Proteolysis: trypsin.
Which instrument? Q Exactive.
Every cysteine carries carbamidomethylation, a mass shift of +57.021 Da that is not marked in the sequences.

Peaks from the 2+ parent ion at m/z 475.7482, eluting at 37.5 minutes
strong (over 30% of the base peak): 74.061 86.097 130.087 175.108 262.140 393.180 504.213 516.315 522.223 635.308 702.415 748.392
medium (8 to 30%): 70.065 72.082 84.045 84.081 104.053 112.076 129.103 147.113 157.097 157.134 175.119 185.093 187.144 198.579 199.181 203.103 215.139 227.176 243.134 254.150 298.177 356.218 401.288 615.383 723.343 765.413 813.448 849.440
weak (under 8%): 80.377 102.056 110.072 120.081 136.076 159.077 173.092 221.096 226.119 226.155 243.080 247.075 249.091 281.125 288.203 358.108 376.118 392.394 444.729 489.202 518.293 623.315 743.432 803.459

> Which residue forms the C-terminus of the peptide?
K, that is, lysine.

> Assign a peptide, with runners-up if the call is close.
TTLIEMDK, high, 99%

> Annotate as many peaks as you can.
74.061 is a1, 84.045 is imm. E-H2O, 84.081 is imm. K-NH3, 86.097 is imm. L/I, 102.056 is imm. E, 104.053 is imm. M, 129.103 is y1-H2O, 130.087 is y1-NH3, 147.113 is y1, 175.108 is a2, 185.093 is b2-H2O, 187.144 is internal-TL-CO, 199.181 is internal-LI-CO, 203.103 is b2, 215.139 is internal-TL, 227.176 is internal-LI, 243.134 is internal-IE, 247.075 is internal-MD, 262.140 is y2, 298.177 is b3-H2O, 356.218 is internal-LIE, 358.108 is internal-EMD-H2O, 376.118 is internal-EMD, 393.180 is y3, 489.202 is internal-IEMD, 504.213 is y4-H2O, 522.223 is y4, 635.308 is y5, 748.392 is y6, 849.440 is y7

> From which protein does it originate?
Pyridine nucleotide-disulfide oxidoreductase (FUT82_17000, A0A0B7GSM5, Treponema phagedenis), residues 176 to 183.